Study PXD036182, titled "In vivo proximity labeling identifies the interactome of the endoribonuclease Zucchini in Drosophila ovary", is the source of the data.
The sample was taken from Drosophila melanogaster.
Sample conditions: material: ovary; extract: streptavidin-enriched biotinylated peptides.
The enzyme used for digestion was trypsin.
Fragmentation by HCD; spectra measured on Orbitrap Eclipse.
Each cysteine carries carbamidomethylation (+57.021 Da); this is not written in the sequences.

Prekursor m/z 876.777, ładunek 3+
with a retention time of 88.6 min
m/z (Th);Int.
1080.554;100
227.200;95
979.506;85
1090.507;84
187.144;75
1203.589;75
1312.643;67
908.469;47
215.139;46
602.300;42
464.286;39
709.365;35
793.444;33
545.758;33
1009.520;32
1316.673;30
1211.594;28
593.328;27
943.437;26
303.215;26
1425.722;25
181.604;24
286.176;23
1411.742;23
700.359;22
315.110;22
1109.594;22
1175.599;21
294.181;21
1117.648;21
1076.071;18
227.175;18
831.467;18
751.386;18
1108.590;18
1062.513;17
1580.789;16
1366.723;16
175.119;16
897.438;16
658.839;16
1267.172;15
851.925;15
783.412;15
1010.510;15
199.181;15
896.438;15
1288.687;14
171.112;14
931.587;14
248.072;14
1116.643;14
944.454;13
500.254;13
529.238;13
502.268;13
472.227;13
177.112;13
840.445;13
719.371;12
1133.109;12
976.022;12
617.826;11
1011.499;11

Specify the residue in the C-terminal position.
It is lysine (K).

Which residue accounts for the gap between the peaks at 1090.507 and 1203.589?
Here the gap is 113.082, a match for leucine or isoleucine (L/I) with its residue mass of 113.084.

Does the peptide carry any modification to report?
No.

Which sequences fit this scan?
  NRPQLSSCFLLTMTADSIEGIFK (99%)

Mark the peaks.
{"171.112": "int GI", "187.144": "int LT-CO", "199.181": "int LL-CO", "215.139": "int LT", "227.175": "int LL", "248.072": "int SC", "294.181": "y2", "464.286": "y4", "472.227": "b8^2", "545.758": "b9^2", "593.328": "y5", "602.300": "b10^2", "658.839": "b11^2", "700.359": "b12-H2O^2", "709.365": "b12^2", "783.412": "b7", "793.444": "y7", "851.925": "b15-H2O^2", "908.469": "y8", "943.437": "b8", "979.506": "y9", "1062.513": "a9", "1080.554": "y10", "1090.507": "b9", "1175.599": "a10", "1203.589": "b10", "1211.594": "y11", "1288.687": "a11", "1312.643": "y12", "1316.673": "b11", "1425.722": "y13"}